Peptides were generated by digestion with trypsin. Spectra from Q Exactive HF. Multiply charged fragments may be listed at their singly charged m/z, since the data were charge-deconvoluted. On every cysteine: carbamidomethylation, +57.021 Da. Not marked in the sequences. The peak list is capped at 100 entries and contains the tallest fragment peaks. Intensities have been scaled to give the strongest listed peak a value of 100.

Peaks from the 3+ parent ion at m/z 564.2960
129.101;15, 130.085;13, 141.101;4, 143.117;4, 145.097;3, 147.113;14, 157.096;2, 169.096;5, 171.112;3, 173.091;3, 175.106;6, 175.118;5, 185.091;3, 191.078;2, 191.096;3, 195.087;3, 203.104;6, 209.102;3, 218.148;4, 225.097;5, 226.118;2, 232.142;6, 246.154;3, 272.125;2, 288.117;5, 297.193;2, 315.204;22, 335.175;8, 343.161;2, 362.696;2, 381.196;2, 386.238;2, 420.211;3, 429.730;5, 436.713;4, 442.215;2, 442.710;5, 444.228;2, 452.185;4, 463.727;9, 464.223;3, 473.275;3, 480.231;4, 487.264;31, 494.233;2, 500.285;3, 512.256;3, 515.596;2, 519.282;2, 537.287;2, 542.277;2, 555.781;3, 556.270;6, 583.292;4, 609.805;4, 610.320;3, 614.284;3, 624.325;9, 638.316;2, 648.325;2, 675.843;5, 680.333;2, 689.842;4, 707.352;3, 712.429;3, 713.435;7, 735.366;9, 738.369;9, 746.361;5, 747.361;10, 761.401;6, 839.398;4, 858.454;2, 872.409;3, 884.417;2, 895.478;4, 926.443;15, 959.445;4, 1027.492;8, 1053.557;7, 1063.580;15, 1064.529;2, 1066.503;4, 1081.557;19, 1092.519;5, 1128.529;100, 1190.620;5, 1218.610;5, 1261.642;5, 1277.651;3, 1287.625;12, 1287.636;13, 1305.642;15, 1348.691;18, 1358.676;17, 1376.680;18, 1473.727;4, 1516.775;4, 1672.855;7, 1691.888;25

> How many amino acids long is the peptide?
16 residues in total.

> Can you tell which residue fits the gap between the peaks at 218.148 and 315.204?
Observed 97.056, residue mass 97.053, matched to proline (P).

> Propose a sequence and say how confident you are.
RRPGEAGPPYHSAPAK (prob. 99%)

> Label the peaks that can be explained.
y1 +K (147.11), y2 +A (218.15), y3 +P (315.20), y4 +A (386.24), y5 +S (473.28), y6 +H (610.32), y14^2+ (689.84), b7^2+ (362.70), b10 +PPY (1081.56), b11 +H (1218.61), b11^2+ (609.81), b12 +S (1305.64), b13 +A (1376.68), b14 +P (1473.73), y1-H2O (129.10), y1-NH3 (130.09), y3-H2O (297.19), y15-H2O (1516.78), b7-NH3 (707.35), b10-NH3 (1064.53), b12-H2O (1287.64), b13-H2O (1358.68), b13-NH3^2+ (680.33), a10 (1053.56), a11 (1190.62), a12 (1277.65), a13 (1348.69), internal-AGP (226.12)